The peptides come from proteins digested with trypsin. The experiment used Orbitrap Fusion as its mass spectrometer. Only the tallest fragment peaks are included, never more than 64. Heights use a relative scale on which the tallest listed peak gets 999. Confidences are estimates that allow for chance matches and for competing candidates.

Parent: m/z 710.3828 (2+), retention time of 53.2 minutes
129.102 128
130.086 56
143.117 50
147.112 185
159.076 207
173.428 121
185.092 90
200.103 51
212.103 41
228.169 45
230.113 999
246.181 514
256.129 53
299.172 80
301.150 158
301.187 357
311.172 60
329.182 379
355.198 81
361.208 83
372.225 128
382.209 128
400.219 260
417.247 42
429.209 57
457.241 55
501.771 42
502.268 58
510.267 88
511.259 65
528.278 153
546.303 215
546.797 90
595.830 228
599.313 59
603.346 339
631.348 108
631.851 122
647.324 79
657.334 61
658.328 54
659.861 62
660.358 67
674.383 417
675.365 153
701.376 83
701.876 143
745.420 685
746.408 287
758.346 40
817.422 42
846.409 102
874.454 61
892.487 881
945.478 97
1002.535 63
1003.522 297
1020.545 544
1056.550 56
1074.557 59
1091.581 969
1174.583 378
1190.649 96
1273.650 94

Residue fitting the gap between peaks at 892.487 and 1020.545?
Delta = 128.058; match: glutamine (Q) (residue mass 128.059).

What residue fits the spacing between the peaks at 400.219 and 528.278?
The spacing of 128.059 matches glutamine (Q), whose residue mass is 128.059.

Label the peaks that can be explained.
| m/z | ion |
|---|---|
| 147.112 | y1 +K |
| 246.181 | y2 +V |
| 361.208 | y3 +D |
| 603.346 | y6 +GGK |
| 674.383 | y7 +A |
| 745.420 | y8 +A |
| 892.487 | y9 +F |
| 1020.545 | y10 +Q |
| 1091.581 | y11 +A |
| 1190.649 | y12 +V |
| 595.830 | y12²⁺ |
| 631.348 | y13²⁺ +A |
| 659.861 | y14²⁺ +G |
| 159.076 | b2 +TG |
| 230.113 | b3 +A |
| 329.182 | b4 +V |
| 400.219 | b5 +A |
| 528.278 | b6 +Q |
| 817.422 | b9 +FAA |
| 1174.583 | b13 |
| 1273.650 | b14 +V |
| 129.102 | y1-H2O |
| 130.086 | y1-NH3 |
| 228.169 | y2-H2O |
| 1002.535 | y10-H2O |
| 1003.522 | y10-NH3 |
| 501.771 | y10-H2O²⁺ |
| 502.268 | y10-NH3²⁺ |
| 1074.557 | y11-NH3 |
| 212.103 | b3-H2O |
| 311.172 | b4-H2O |
| 382.209 | b5-H2O |
| 510.267 | b6-H2O |
| 657.334 | b7-H2O |
| 301.187 | a4 |
| 372.225 | a5 |
| 701.376 | precursor-H2O²⁺ |
| 200.103 | int AQ |
| 299.172 | int VAQ |
| 301.150 | int GKD |
| 631.851 | y13²⁺ iso1 |
| 660.358 | y14²⁺ iso1 |

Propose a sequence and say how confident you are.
{"TGAVAQFAAGGKDVK": "high"}

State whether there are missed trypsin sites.
The number of missed sites is 1: after K12.

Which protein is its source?
Pyruvate synthase (nifJ, C0D1Y1, [Clostridium] asparagiforme), residues 553 to 567; it is shared, with other genes numbering 1.